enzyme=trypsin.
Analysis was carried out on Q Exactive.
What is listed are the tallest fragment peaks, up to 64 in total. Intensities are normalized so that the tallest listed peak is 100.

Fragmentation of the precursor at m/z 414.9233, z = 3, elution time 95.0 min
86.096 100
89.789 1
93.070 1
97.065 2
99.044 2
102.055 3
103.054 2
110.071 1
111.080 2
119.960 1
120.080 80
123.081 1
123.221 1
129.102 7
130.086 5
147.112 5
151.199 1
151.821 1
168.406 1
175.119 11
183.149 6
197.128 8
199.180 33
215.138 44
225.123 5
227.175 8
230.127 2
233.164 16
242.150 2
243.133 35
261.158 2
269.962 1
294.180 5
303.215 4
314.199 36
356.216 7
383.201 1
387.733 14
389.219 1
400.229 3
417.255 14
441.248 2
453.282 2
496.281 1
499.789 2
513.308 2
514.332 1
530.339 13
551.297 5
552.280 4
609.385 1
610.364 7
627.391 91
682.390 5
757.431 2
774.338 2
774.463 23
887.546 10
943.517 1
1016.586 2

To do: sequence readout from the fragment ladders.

Converting the precursor at m/z 414.9233 (3+) to neutral mass gives 1241.748 Da.

y fragments, read from the C-terminus, starting with one water and one proton (19.018):
y1 175.119: +156.101 = R
y2 303.215: +128.096 = K
y3 417.255: +114.040 = N
y4 530.339: +113.084 = L/I
y5 627.391: +97.052 = P
y6 774.463: +147.072 = F
y7 887.546: +113.083 = L/I
y8 1016.586: +129.040 = E
Subtracting the last y ion from MH+: 226.17 = a gap consistent with L/I + L/I

Reading the b ions from the N-terminus, with a proton (1.007) as the start:
b2 227.175: +226.168 = a gap consistent with L/I + L/I
b3 356.216: +129.041 = E

Sequence with mass gaps: {226.168}ELFPLNKR. Mass does not tell L from I, so L stands for either.

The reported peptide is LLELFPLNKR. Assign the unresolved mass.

226.168: LL, 226.168 by calculation
Calculated mass 1241.750 Da; observed 1241.748 Da.

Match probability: 0.99
Fragment assignments: imm(L/I) (86.096), imm(E) (102.055), imm(F) (120.080), y1 (175.119), a2 (199.180), internal LE-CO (215.138), internal LE-H2O (225.123), b2 (227.175), internal LF-CO (233.164), internal LE (243.133), internal LF (261.158), y2 (303.215), y5²⁺ (314.199), b3 (356.216), y6²⁺ (387.733), y3-NH3 (400.229), y3 (417.255), internal PLNK (453.282), y8-H2O²⁺ (499.789), y4-NH3 (513.308), y4 (530.339), y5-NH3 (610.364), y5 (627.391), y6-NH3 (757.431), y6 (774.463), y7 (887.546), y8 (1016.586)